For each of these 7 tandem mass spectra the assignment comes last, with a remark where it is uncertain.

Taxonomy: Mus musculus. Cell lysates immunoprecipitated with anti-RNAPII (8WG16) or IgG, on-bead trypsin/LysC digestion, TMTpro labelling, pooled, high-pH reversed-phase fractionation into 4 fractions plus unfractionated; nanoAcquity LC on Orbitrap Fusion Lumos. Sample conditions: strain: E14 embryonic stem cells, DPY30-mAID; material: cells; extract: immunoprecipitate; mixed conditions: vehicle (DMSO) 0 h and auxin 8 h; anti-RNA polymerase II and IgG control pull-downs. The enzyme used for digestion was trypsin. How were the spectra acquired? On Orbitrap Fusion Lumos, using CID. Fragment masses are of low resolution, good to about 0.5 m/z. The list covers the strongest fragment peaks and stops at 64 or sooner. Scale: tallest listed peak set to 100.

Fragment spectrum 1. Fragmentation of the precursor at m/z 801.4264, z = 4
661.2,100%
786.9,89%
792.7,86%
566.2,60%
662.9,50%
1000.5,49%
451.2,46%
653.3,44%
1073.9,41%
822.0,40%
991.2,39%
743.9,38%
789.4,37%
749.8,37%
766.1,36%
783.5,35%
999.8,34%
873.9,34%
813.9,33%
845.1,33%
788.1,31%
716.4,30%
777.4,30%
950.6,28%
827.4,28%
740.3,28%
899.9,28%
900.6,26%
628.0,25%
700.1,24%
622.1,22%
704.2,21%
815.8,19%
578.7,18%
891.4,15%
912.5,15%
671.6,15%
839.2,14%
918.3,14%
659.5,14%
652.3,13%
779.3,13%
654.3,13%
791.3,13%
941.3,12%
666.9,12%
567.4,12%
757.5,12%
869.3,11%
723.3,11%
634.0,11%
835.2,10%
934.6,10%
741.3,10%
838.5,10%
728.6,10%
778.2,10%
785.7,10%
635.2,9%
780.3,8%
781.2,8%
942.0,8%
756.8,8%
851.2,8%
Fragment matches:
  451.2 y1
  566.2 y2
  653.3 y3
  740.3 y4
  827.4 y5
  873.9 y13²⁺
  792.7 b12²⁺
  899.9 b14²⁺
  950.6 b15²⁺
  1000.5 b16²⁺
  1073.9 b17²⁺
  635.2 y3-H2O
  723.3 y4-NH3
  567.4 y2 iso1
  654.3 y3 iso1
  741.3 y4 iso1
Hits:
1. (tmtpro)-EHPFVLQ(deam)SVGGQTLTVFTESSSDK(tmtpro), 0.50
2. (tmtpro)-EHPFVLQSVGGQ(deam)TLTVFTESSSDK(tmtpro), 0.30
3. (tmtpro)-EHPFVLQSVGGQTLTVFTESSSDK(tmtpro) as its M+1 isotope, 0.10

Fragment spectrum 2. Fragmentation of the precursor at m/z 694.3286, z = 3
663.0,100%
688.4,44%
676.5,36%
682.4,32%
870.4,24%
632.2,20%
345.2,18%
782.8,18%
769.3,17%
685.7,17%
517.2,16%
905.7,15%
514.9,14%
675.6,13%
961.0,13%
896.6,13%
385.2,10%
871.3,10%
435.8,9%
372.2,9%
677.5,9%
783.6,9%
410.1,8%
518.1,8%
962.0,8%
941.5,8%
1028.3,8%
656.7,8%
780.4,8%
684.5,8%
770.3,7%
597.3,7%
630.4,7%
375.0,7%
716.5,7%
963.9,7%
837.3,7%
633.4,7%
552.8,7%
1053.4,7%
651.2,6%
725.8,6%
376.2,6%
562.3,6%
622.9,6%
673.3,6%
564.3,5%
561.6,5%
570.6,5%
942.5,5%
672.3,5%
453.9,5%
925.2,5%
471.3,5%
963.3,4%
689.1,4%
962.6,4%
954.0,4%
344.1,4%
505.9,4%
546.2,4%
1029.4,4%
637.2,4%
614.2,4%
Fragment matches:
  517.2 y5
  632.2 y6
  769.3 y7
  385.2 y7²⁺
  870.4 y8
  435.8 y8²⁺
  941.5 y9
  471.3 y9²⁺
  1028.3 y10
  514.9 y10²⁺
  622.9 y12²⁺
  564.3 b3
  780.4 b5
  837.3 b6
  1053.4 b8
  656.7 b11²⁺
  782.8 b13²⁺
  905.7 b16²⁺
  954.0 b17²⁺
  896.6 b16-H2O²⁺ or a7
  688.4 precursor-H2O³⁺
  633.4 y6 iso1
  770.3 y7 iso1
  871.3 y8 iso1
  942.5 y9 iso1
  1029.4 y10 iso1
Hits:
1. (tmtpro)-ASTESGSESATHDSSAPR, 0.99
Precursor mass error: +0.5 ppm
Order taken from the database: A1-T3, E4-S5, S7-E8, S14-A16

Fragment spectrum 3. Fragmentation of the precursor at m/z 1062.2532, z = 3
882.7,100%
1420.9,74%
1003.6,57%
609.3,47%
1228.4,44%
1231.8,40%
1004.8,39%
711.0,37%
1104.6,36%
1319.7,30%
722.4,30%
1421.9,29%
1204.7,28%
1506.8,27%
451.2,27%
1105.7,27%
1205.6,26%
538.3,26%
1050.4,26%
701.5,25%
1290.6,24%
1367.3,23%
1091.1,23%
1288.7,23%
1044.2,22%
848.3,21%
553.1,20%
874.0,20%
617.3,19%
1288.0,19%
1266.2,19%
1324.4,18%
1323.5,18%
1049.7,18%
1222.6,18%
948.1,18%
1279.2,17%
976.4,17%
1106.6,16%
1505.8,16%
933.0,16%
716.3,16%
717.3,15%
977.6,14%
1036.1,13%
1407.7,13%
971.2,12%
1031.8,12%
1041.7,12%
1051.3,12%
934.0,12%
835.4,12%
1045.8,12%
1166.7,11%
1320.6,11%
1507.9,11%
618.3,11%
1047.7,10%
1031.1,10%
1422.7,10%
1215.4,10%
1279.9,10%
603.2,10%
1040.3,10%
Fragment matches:
  451.2 y1
  538.3 y2
  609.3 y3
  722.4 y4
  835.4 y5
  1003.6 y7
  1104.6 y8
  617.3 y9²⁺
  1290.6 y10
  882.7 y14²⁺
  933.0 y15²⁺
  701.5 b4
  1204.7 b9
  1319.7 b10
  1420.9 b11
  711.0 b11²⁺
  1091.1 b18²⁺
  1231.8 b21²⁺
  1288.7 b22²⁺
  1367.3 b24²⁺
  1222.6 b21-H2O²⁺
  1279.2 b22-H2O²⁺
  976.4 b16²⁺ or b7
  1004.8 y7 iso1
  1205.6 b9 iso1
  1320.6 b10 iso1
  1421.9 b11 iso1
Hits:
1. (tmtpro)-ALIVFGAEVDTPNDFGETPALIASK(tmtpro) as its M+1 isotope, 0.99
Order taken from the database: A1-V4, F5-V9, P12-F15, P19-A20

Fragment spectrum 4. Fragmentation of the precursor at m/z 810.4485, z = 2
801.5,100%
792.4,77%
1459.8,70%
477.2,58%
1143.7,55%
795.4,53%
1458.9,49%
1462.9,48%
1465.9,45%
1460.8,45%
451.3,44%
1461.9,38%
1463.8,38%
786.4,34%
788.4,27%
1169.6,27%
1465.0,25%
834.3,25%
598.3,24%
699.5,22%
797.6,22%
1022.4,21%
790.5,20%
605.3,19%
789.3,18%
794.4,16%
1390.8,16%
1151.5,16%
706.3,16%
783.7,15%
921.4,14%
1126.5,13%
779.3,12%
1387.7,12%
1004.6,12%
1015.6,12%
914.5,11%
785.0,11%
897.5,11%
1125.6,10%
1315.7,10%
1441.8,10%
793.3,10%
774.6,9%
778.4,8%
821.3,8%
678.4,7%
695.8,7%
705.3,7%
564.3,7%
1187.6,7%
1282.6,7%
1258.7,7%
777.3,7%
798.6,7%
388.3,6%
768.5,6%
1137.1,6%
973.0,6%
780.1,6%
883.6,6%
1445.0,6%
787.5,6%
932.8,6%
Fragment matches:
  451.3 y1
  598.3 y2
  699.5 y3
  786.4 y4
  914.5 y5
  1015.6 y6
  1143.7 y7
  1258.7 y8
  477.2 b2
  605.3 b3
  706.3 b4
  834.3 b5
  921.4 b6
  1022.4 b7
  1169.6 b8
  768.5 y4-H2O
  897.5 y5-NH3
  1125.6 y7-H2O
  1126.5 y7-NH3
  1151.5 b8-H2O
  678.4 a4
  801.5 precursor-H2O²⁺
  787.5 y4 iso1
Hits:
1. (tmtpro)-GDQTQSTFK(tmtpro), 0.99
Precursor mass error: +0.8 ppm
Order taken from the database: none

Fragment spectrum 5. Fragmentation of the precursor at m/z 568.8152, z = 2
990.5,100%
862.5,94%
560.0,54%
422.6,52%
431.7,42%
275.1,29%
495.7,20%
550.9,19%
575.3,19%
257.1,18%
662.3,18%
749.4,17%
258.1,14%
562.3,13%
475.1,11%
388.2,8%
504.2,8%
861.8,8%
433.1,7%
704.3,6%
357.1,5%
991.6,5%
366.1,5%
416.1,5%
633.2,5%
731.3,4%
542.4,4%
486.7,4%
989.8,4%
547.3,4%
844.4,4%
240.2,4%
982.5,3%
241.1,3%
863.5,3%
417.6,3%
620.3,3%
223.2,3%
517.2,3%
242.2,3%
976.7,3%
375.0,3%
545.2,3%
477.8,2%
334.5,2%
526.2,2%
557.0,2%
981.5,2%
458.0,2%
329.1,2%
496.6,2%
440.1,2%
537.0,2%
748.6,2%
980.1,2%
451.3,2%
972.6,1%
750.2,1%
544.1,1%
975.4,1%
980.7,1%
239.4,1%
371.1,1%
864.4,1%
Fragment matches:
  275.1 y2
  388.2 y3
  475.1 y4
  562.3 y5
  633.2 y6
  704.3 y7
  433.1 b1
  504.2 b2
  575.3 b3
  662.3 b4
  749.4 b5
  862.5 b6
  990.5 b7
  257.1 y2-H2O
  545.2 y5-NH3
  731.3 b5-H2O
  844.4 b6-H2O
  547.3 a3
  560.0 precursor-H2O²⁺
  750.2 b5 iso1
  863.5 b6 iso1
  991.6 b7 iso1
Hits:
1. (tmtpro)-QAASSLQQ, 0.99
Precursor mass error: +0.0 ppm
Order taken from the database: none

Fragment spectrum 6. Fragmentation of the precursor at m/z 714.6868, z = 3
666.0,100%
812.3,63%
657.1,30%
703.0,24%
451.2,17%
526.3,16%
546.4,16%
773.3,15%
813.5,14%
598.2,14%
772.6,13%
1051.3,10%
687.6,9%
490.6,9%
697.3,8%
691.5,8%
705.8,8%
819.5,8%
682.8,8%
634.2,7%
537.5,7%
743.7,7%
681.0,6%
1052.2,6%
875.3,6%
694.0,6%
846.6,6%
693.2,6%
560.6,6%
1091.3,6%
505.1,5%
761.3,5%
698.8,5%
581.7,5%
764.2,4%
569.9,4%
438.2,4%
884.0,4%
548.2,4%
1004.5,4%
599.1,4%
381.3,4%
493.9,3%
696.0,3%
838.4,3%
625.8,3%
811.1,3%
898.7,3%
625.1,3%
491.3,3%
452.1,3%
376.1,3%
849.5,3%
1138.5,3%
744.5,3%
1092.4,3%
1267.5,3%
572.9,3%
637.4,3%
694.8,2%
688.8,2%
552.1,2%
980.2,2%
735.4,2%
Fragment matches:
  451.2 y1
  598.2 y2
  761.3 y3
  1004.5 y5
  1091.3 y6
  546.4 y6²⁺
  581.7 y7²⁺
  666.0 y9²⁺
  743.7 y10²⁺
  819.5 y11²⁺
  884.0 y12²⁺
  376.1 b1
  505.1 b2
  812.3 b4
  980.2 b6
  490.6 b6²⁺
  1051.3 b7
  526.3 b7²⁺
  1138.5 b8
  569.9 b8²⁺
  1267.5 b9
  634.2 b9²⁺
  773.3 b11²⁺
  657.1 y9-H2O²⁺ or y9-NH3²⁺
  452.1 y1 iso1
  599.1 y2 iso1
  1052.2 b7 iso1
  1092.4 y6 iso1
Hits:
1. [+304.2071]-AEC[+47.9847]RPAASENYM[+15.9949]K[+304.2071], 0.40
2. another sequence or form, 0.60

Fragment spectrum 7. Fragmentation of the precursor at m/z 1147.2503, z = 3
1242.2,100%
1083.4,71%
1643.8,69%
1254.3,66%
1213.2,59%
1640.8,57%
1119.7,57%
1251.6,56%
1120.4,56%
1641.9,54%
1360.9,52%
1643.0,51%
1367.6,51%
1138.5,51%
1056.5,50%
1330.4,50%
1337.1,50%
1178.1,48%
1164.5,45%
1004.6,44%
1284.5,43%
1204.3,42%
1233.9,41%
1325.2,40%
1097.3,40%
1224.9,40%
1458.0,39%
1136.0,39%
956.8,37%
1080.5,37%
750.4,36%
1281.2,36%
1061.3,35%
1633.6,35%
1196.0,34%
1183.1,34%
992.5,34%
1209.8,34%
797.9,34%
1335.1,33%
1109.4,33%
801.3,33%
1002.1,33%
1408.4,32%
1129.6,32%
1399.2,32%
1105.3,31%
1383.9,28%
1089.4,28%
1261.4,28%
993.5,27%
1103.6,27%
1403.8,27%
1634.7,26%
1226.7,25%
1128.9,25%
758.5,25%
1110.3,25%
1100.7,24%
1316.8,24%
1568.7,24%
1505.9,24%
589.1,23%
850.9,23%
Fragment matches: none
Hits: unassigned